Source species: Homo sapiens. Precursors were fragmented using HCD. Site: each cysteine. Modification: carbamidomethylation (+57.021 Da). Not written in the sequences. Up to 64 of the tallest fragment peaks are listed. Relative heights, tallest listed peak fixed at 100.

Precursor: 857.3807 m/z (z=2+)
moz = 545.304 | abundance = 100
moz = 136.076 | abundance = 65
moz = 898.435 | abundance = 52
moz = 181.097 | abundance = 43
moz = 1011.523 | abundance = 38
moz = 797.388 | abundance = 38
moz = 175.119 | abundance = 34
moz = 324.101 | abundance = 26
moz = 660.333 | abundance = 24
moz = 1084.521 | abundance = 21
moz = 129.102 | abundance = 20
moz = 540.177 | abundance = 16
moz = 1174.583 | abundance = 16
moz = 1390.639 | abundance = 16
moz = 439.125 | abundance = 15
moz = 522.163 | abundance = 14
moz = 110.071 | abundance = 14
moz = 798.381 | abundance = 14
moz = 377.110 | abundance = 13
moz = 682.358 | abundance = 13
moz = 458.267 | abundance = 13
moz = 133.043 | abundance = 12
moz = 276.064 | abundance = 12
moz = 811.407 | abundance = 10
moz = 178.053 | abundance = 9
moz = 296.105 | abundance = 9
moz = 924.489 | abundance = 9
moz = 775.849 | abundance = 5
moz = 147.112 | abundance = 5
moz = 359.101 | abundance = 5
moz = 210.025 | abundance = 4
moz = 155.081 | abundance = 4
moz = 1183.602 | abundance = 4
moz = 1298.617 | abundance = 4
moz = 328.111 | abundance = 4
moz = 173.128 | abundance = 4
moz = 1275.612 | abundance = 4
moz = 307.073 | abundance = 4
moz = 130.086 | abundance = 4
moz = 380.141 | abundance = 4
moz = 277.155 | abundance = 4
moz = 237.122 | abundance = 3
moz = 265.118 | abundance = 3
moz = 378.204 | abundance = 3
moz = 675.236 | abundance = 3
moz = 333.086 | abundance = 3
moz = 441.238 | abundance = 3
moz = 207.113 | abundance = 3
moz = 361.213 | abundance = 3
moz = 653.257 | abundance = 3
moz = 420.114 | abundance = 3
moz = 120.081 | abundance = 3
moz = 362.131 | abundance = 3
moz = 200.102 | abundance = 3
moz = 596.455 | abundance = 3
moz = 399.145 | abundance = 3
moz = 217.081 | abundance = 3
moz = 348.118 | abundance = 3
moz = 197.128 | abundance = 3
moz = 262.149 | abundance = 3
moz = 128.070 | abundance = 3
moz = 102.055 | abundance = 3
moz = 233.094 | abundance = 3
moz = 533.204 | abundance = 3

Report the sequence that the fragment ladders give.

Precursor (2+) at m/z 857.3807: neutral mass 1712.747 Da.

We read the y series from the C-terminus, starting from water plus a proton (19.018):
y1 175.119: +156.101 = R
y? 361.213: +186.094 = possibly W, or S + V
y? 458.267: +97.054 = P
y? 545.304: +87.037 = S
y? 660.333: +115.029 = D
y? 797.388: +137.055 = H
y? 898.435: +101.047 = T
y? 1011.523: +113.088 = L/I
y? 1174.583: +163.060 = Y
y? 1275.612: +101.029 = T
y? 1390.639: +115.027 = D
From the last y ion to the intact peptide (MH+): 323.12 = a stretch that the mass alone does not identify

b-ion ladder, read starting at the N-terminus, from a single proton (1.007):
b2 324.101: +323.094 = possibly C(+57.02) + Y
b3 439.125: +115.024 = D
b4 540.177: +101.052 = T

What the steps support is {323.094}DTYLTHDSP{186.094}R; they leave the rest open. Any L could be I.

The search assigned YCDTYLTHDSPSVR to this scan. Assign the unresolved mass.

Gap 323.094 -> YC[Carbamidomethyl] (323.094)
Gap 186.094 -> SV (186.100)
Peptide mass: 1712.746 Da (calculated).

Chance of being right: 0.99
Assignments: 110.071 [imm(H)], 133.043 [imm(C(cam))], 136.076 [imm(Y)], 175.119 [y1], 217.081 [int. DT], 237.122 [int. TY-CO], 265.118 [int. TY], 276.064 [int. CD], 277.155 [int. YL], 296.105 [a2], 324.101 [b2], 359.101 [int. CDT-H2O], 361.213 [y3], 377.110 [int. CDT], 378.204 [int. TYL], 439.125 [b3], 441.238 [y4-NH3], 458.267 [y4], 522.163 [b4-H2O], 540.177 [b4], 545.304 [y5], 660.333 [y6], 775.849 [y13 2+], 797.388 [y7], 898.435 [y8], 1011.523 [y9], 1174.583 [y10], 1275.612 [y11], 1390.639 [y12]